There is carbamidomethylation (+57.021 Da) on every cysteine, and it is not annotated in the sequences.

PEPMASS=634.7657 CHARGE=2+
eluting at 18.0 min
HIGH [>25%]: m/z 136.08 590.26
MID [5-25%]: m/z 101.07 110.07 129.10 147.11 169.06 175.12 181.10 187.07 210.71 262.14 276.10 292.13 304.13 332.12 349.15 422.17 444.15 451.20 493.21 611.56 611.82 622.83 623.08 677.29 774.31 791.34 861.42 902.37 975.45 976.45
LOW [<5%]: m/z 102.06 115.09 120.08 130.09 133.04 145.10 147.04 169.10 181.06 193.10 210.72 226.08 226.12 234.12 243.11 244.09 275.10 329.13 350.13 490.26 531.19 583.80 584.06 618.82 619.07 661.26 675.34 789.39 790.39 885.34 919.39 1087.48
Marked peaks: 136.08 -> imm. Y | 590.26 -> y5 | 791.34 -> y7 | 677.29 -> y6 | 422.17 -> y3 | 292.13 -> internal YQ | 902.37 -> y8-NH3 | 129.10 -> y1-H2O | 101.07 -> imm. Q | 349.15 -> internal GYQ | 262.14 -> y2 | 332.12 -> b3-H2O | 147.11 -> y1 | 444.15 -> internal PACD | 451.20 -> y8-H2O^2 | 187.07 -> b2 | 774.31 -> y7-NH3 | 493.21 -> y4 | 169.06 -> b2-H2O | 130.09 -> y1-NH3 | 919.39 -> y8 | 102.06 -> a1 | 350.13 -> b3 | 329.13 -> internal PAC | 661.26 -> b6-H2O | 169.10 -> internal PA | 133.04 -> imm. C(cam) | 243.11 -> internal QN
Putative IDs:
  EGYQNSPACDK (99%)
Elemental formula: C51H77N15O21S | Mass error: +2.3 ppm | Intensity explained: 62% | Backbone bonds with an ion: 9 of 10 | Stretches of unproven order: E1-G2

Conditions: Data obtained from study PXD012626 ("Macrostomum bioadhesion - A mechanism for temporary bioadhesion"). Source organism: Macrostomum lignano. The sample: strain: DV1; material: tail tissue; extract: deglycosylated. Digest: trypsin. The fragmentation method was HCD, and the measurements were made on Q Exactive.